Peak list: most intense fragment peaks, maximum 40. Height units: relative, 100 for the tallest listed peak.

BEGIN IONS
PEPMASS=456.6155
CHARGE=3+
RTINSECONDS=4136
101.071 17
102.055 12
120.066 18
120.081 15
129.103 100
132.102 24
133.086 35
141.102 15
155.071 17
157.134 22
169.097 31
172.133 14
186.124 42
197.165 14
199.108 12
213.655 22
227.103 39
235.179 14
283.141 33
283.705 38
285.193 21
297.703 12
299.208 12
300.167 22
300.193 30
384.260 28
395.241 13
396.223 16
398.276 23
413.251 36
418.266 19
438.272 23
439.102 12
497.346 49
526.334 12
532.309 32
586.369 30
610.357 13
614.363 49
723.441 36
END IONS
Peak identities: [(102.055, "y1-H2O"), (120.066, "y1"), (129.103, "a2"), (285.193, "b3"), (297.703, "b6++"), (299.208, "int(GKL)"), (300.167, "int(NGK)"), (384.260, "b4"), (398.276, "int(GKVI)"), (413.251, "int(LNGK)"), (418.266, "y4"), (497.346, "b5"), (532.309, "y5"), (723.441, "b7")]
Match: VGKVIPELNGKLT (very strong)
Molecular formula: C62H110N16O18 | Calculated mass: 1366.8184 Da | Precursor error: +4.6 ppm | Share of listed intensity explained: 41% | Cleavages seen: 8 of 12 | From protein: Glyceraldehyde-3-phosphate dehydrogenase (GAPDH, P04406) | Protein positions: 217-229 | Neutral mass: 1366.825 Da

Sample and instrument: Origin (species): Homo sapiens. Take into account that no protease digestion was applied to these peptides. Mass spectrometer: Q Exactive HF. Fragmentation method: HCD.